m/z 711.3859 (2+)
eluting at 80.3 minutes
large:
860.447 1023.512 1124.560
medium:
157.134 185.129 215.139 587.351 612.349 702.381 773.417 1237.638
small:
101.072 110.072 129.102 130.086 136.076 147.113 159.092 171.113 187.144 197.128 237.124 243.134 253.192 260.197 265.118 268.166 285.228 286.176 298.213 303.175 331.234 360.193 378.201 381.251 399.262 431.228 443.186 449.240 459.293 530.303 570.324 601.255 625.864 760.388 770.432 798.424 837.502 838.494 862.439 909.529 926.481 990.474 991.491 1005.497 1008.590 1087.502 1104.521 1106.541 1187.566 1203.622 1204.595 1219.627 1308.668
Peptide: LAITYSADQQALK - 99%
PTMs: none; Molecular formula: C63H104N16O21; Error: +0.7 ppm; Bond coverage: 11 of 12; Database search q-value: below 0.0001; Measured neutral mass: 1420.757 Da; Order not fixed by the main ion series: L1-A2
Explained peaks:
y10 1124.560
y8 860.447
y9 1023.512
b2 185.129
y7 773.417
a2 157.134
y5 587.351
y11 1237.638
internal IT 215.139
y6 702.381
internal IT-CO 187.144
b4 399.262
b3 298.213
internal AIT 286.176
internal TY-CO 237.124
y10-H2O 1106.541
y1 147.113
imm(Y) 136.076
b4-H2O 381.251
internal AIT-H2O 268.166
y1-H2O 129.102
internal ITY-H2O 360.193
y4 459.293
y3 331.234
y11-H2O 1219.627
internal TY 265.118
internal AITY 449.240
y1-NH3 130.086
internal ITY 378.201
internal IT-H2O 197.128
y9-H2O 1005.497
y5-NH3 570.324
y2 260.197
internal ADQQ 443.186
imm(Q) 101.072
Another precursor seems to contribute: RIAEAAWQVNETTENIGAR/3 at m/z 710.36, with y5 530.303, b6 612.349, b7 798.424, b8 926.481

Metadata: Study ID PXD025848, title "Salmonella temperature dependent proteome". organism=Salmonella enterica subsp. enterica serovar Typhimurium str. 14028S. The sample: strain: 14028s (NCTC 12023); genotype: wild type; material: whole cell lysate; treatment: growth temperature 20 °C; medium: LB medium. Digestion: trypsin. Tandem mass spectra were obtained on Q Exactive.